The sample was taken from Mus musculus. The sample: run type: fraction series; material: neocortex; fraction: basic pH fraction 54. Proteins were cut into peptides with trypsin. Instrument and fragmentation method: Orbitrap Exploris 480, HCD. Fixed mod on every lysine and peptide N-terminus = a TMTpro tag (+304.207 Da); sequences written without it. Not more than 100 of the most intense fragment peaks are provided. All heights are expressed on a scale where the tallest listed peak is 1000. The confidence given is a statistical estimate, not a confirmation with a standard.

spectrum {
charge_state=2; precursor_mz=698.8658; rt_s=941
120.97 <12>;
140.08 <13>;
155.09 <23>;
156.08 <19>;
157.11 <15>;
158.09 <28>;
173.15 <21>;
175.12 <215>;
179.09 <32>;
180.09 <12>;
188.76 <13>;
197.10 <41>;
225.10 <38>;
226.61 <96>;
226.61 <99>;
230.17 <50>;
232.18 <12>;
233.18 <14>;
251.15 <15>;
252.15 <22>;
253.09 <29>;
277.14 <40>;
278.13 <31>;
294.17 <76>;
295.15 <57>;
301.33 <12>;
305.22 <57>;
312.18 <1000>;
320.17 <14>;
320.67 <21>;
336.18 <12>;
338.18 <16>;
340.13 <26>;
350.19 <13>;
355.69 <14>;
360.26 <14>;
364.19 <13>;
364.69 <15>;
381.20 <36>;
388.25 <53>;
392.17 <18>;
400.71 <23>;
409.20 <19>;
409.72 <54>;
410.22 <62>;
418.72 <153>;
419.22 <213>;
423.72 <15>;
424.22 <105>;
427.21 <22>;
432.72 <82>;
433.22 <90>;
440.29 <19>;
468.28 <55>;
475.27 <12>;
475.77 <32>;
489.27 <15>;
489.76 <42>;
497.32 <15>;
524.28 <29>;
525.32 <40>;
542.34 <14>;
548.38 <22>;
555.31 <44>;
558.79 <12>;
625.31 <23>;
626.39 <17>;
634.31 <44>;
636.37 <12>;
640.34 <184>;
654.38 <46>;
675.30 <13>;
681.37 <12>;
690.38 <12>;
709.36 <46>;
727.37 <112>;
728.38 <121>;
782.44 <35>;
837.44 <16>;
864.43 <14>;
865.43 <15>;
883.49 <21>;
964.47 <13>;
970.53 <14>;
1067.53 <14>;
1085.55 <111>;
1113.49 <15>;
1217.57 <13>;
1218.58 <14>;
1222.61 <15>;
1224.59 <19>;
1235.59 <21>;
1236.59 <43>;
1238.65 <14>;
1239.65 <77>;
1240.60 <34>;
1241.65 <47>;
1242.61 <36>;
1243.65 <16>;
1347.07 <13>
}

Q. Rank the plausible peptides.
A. YSVQTSDHR (prob. 0.99)

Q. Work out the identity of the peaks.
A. 175.12 is y1 | 312.18 is y2 | 427.21 is y3 | 468.28 is b1 | 555.31 is b2 | 654.38 is b3 | 782.44 is b4 | 883.49 is b5 | 970.53 is b6 | 1085.55 is b7 | 1222.61 is b8 | 157.11 is y1-H2O | 158.09 is y1-NH3 | 294.17 is y2-H2O | 295.15 is y2-NH3 | 409.20 is y3-H2O | 636.37 is b3-H2O | 1067.53 is b7-H2O | 440.29 is a1 | 626.39 is a3 | 340.13 is int SDH | 305.22 is whole tag

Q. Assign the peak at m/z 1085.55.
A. The ion b7 gives the peak at m/z 1085.55; it corresponds to the first 7 residues (YSVQTSD), charge 1+.

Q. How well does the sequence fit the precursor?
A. Theoretical m/z = 698.8606, thus error = +7.4 ppm.